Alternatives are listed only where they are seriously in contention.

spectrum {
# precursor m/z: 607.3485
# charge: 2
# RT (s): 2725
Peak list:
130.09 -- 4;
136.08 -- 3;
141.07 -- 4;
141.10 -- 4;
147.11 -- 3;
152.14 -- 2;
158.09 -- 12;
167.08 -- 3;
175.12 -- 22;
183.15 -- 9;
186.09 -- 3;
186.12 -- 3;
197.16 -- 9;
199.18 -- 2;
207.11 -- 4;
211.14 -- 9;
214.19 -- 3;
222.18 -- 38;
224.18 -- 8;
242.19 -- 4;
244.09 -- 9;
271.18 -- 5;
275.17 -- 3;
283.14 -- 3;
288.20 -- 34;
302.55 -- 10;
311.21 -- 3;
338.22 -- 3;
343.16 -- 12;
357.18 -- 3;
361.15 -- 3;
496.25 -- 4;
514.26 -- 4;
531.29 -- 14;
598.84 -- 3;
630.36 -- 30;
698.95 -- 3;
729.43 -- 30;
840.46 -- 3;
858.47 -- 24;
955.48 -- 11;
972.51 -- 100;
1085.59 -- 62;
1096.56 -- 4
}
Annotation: 175.12 = y1 +R | 288.20 = y2 +I | 531.29 = y4 +NE | 630.36 = y5 +V | 729.43 = y6 +V | 858.47 = y7 +E | 972.51 = y8 +N | 1085.59 = y9 +L | 242.19 = b2 +KL | 158.09 = y1-NH3 | 271.18 = y2-NH3 | 514.26 = y4-NH3 | 840.46 = y7-H2O | 955.48 = y8-NH3 | 224.18 = b2-H2O | 338.22 = b3-H2O | 214.19 = a2 | 598.84 = parent-NH3 2+ | 244.09 = internal NE | 343.16 = internal NEV | 357.18 = internal LNE
Assignment: KLNEVVNEIR (0.99)
Modified residues: none
Molecular formula: C52H92N16O17
Calculated mass: 1212.6826 Da
Precursor mass error: -0.2 ppm
Matched intensity: 75%
Bonds covered: 8 of 9
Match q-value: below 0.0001
Taxon: Cajanus cajan
Precursor neutral mass: 1212.682 Da
Stretches of unproven order: N7-E8

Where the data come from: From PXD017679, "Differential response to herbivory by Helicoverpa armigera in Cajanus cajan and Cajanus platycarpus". Species sampled: Cajanus cajan. Recorded for this sample: material: leaf. The proteins were cleaved with trypsin. The instrument used was Q Exactive HF.